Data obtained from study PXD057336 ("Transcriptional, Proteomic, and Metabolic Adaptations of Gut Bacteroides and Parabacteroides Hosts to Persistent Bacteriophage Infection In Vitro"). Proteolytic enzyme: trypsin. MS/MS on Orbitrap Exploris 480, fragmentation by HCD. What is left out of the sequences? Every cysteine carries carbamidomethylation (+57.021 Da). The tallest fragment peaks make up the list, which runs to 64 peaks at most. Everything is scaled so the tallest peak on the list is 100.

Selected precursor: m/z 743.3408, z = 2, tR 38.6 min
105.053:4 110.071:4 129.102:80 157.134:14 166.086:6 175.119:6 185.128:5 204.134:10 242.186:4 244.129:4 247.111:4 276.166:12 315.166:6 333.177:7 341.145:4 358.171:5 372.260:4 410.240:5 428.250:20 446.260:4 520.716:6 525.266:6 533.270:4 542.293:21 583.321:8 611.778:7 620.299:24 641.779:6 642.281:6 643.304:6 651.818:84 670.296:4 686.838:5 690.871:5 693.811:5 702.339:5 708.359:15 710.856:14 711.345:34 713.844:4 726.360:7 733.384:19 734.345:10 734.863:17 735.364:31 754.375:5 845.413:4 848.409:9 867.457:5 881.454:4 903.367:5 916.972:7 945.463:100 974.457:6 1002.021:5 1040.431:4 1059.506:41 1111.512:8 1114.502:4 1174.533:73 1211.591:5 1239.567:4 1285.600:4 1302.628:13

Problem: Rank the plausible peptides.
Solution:
1) VM(ox)QHEFDHLEGK (almost certain)

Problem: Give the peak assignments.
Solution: 129.102 (y1-H2O), 711.345 (precursor-CH4SO 2+), 428.250 (y4-H2O), 734.345 (precursor-H2O 2+), 204.134 (y2), 1111.512 (y9), 583.321 (y5), 333.177 (y3), 611.778 (y10-NH3 2+), 642.281 (b10 2+ 13C), 641.779 (b10 2+), 520.716 (b8 2+), 315.166 (y3-H2O), 974.457 (y8), 903.367 (b7), 693.811 (y11 2+), 845.413 (y7), 446.260 (y4), 247.111 (b2), 1239.567 (y10), 670.296 (b11 2+), 1040.431 (b8), 110.071 (Imm-H)
Looks chimeric with: ALKDNPDISQETR [z=2] - 175.119 (y1), 185.128 (b2), 276.166 (y2), 533.270 (y4), 542.293 (b5), 620.299 (y5), 733.384 (y6), 754.375 (b7), 848.409 (y7), 867.457 (b8), 945.463 (y8), 1059.506 (y9), 1174.533 (y10), 1211.591 (b11), 1302.628 (y11)